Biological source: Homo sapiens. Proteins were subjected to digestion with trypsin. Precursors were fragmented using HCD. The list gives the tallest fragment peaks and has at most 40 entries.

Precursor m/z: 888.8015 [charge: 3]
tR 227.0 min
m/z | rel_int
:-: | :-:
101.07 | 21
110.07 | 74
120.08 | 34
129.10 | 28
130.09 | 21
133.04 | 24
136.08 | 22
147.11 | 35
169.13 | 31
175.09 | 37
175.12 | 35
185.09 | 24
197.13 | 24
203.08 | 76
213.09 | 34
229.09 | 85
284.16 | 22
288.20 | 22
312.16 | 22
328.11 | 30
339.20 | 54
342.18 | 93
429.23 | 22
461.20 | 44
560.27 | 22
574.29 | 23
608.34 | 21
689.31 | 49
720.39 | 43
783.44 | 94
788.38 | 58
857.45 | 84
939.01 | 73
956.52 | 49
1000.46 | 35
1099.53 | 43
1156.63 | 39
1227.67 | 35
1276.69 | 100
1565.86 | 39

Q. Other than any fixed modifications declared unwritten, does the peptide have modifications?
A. No reportable modification.

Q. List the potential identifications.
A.
1. VPSFELDPDVPLQASLVHTTETIR (secure, 98%)

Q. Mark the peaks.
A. 101.07 Q immonium, 110.07 H immonium, 120.08 F immonium, 169.13 a2, 175.12 y1, 185.09 int. PS, 197.13 b2, 213.09 int. DP, 284.16 b3, 288.20 y2, 312.16 int. PDV, 328.11 int. DPD, 339.20 int. PLQ, 429.23 y7^2, 461.20 int. PSFE, 560.27 b5, 574.29 int. PSFEL, 689.31 int. PSFELD, 720.39 y6, 783.44 y14^2, 788.38 b7, 857.45 y7, 939.01 y17^2, 956.52 y8, 1000.46 b9, 1099.53 b10, 1156.63 y10, 1227.67 y11, 1565.86 y14

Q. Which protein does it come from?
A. Dynein axonemal heavy chain 17 (DNAH17, Q9UFH2), residues 2413 to 2436.

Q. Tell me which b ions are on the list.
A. b2, b3, b5, b7, b9 and b10.

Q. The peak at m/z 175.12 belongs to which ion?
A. Peak m/z 175.12 -> y1: the last residue (R), charge 1+.

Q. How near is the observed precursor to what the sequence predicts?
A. The calculated value is m/z 888.8008, and the resulting error is +0.8 ppm.